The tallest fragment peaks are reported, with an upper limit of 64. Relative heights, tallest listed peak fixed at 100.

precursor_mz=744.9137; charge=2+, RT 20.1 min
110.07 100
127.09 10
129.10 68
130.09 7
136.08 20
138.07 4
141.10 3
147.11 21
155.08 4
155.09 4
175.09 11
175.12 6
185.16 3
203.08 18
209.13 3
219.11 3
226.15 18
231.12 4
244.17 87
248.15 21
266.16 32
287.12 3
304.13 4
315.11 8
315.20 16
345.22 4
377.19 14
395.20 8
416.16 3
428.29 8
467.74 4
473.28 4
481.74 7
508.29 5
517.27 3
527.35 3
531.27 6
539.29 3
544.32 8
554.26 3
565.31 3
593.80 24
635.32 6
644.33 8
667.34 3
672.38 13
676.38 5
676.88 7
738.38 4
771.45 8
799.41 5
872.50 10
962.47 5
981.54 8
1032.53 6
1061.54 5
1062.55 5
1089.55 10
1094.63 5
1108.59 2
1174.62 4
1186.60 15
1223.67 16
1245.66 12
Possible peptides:
1. HKEIGAYYVLAPK - 99%
Modified residues: none
Formula: C71H109N17O18
Precursor mass error: -0.5 ppm
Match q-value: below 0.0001
Protein's organism: Aliivibrio salmonicida
Fragment annotation: {"147.11": "y1", "244.17": "y2", "315.20": "y3", "428.29": "y4", "527.35": "y5", "981.54": "y9", "1094.63": "y10", "1223.67": "y11", "676.38": "y12 2+", "266.16": "b2", "395.20": "b3", "508.29": "b4", "565.31": "b5", "799.41": "b7", "962.47": "b8", "481.74": "b8 2+", "1061.54": "b9", "531.27": "b9 2+", "1174.62": "b10", "1245.66": "b11", "129.10": "y1-H2O", "130.09": "y1-NH3", "226.15": "y2-H2O", "248.15": "b2-H2O", "377.19": "b3-H2O", "110.07": "immonium H", "136.08": "immonium Y", "676.88": "y12 2+ iso1", "1062.55": "b9 iso1"}
Likely co-fragmented peptide: AMTPGC(+57.02)TVQAQGLR (2+), giving y1 175.12, b2 203.08, b3 304.13, y3 345.22, y4 473.28, y5 544.32, y6 672.38, y7 771.45, y8 872.50, y9 1032.53, y10 1089.55, y11 1186.60

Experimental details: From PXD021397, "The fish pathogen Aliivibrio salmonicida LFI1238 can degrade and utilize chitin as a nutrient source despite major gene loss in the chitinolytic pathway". The sample comes from Aliivibrio salmonicida LFI1238. Enzyme used for proteolysis: trypsin. These are HCD spectra acquired on Q Exactive.